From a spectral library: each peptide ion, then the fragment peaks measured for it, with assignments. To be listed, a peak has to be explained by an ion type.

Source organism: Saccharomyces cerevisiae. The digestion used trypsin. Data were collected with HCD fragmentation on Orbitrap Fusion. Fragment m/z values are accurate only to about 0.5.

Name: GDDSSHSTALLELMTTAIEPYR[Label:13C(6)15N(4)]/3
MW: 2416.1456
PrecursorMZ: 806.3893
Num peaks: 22
135.95 39 Imm-Y
173.01 29 b2
185.00 68 y1
344.11 35 y5++ or b7++
445.18 100 y3
542.96 55 b11++
574.19 65 y4
607.29 100 b12++
664.08 54 b13++
687.37 90 y5
758.37 66 y6
787.36 23 b8 or y21+++
800.61 38 precursor-H2O+++
859.43 63 y7
860.37 31 y7 13C
922.41 46 b18++
960.43 61 y8
961.44 37 y8 13C
971.30 60 b10
972.28 23 b10 13C
1091.48 67 y9
1092.58 28 y9 13C
Posterior probability: 0.99

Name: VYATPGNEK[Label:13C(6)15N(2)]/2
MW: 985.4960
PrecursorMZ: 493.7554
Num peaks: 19
136.02 94 Imm-Y
155.03 10 y1
235.09 100 a2
263.03 26 b2
284.04 7 y2
316.09 5 b3-H2O
334.07 8 b3
398.03 18 y3
435.14 5 b4
455.19 8 y4
535.18 11 y5-NH3
552.23 91 y5
553.25 25 y5 13C
653.30 21 y6
706.31 14 y7-H2O
724.28 39 y7
725.29 16 y7 13C
887.37 11 y8
888.42 5 y8 13C
Posterior probability: 0.99